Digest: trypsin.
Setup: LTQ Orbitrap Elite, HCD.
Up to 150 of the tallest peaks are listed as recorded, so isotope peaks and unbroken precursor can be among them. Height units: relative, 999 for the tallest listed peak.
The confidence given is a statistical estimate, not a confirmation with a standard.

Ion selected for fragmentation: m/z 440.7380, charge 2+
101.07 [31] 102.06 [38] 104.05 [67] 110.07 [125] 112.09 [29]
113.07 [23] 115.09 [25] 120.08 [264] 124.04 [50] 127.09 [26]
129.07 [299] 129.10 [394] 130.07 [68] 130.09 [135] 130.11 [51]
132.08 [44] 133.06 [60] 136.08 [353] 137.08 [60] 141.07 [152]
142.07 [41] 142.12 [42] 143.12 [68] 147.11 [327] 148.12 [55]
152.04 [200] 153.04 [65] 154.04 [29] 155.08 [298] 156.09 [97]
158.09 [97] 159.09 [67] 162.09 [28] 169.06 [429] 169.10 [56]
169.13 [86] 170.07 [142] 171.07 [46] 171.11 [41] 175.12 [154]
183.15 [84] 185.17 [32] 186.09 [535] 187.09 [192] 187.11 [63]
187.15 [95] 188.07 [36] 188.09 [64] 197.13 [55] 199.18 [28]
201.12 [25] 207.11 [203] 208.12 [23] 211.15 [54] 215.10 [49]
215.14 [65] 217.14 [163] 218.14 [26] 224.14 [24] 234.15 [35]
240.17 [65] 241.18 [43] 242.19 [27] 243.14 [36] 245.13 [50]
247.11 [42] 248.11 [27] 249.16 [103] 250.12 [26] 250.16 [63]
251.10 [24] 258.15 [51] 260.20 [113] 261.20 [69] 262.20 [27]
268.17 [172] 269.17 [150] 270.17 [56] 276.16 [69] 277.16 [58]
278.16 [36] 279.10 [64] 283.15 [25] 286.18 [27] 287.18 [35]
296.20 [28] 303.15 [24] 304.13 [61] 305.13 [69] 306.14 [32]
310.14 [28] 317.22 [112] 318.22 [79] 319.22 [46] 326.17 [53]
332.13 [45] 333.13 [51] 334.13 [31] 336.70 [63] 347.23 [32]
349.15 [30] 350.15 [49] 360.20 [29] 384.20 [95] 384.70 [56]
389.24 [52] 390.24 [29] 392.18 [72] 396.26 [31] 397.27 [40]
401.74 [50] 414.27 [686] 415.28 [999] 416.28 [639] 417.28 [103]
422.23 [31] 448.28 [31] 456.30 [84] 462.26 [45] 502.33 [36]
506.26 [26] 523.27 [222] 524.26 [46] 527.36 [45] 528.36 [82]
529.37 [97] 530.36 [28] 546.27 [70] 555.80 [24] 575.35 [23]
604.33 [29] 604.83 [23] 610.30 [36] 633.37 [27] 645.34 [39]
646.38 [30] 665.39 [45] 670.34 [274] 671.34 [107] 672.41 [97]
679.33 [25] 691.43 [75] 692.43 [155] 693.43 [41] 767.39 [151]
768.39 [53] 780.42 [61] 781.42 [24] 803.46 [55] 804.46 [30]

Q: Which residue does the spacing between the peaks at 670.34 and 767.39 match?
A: The peaks are 97.05 apart, matching proline (P) with residue mass 97.05.

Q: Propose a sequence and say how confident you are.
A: IPFYNAR (near certain, 98%)

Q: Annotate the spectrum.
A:
* 136.08 = Y immonium
* 670.34 = y5
* 120.08 = F immonium
* 523.27 = y4
* 175.12 = y1
* 767.39 = y6
* 671.34 = y5 isotope
* 158.09 = y1-17
* 384.20 = y6^2+
* 183.15 = a2
* 137.08 = Y immonium isotope
* 384.70 = y6^2+ isotope
* 211.15 = b2
* 768.39 = y6 isotope
* 360.20 = y3
* 112.09 = R-17 immonium

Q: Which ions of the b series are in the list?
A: b2.

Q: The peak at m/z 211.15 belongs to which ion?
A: The ion b2 gives the peak at m/z 211.15; it corresponds to the first 2 residues (IP), charge 1+.

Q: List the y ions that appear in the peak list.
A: y1, y3, y4, y5 and y6.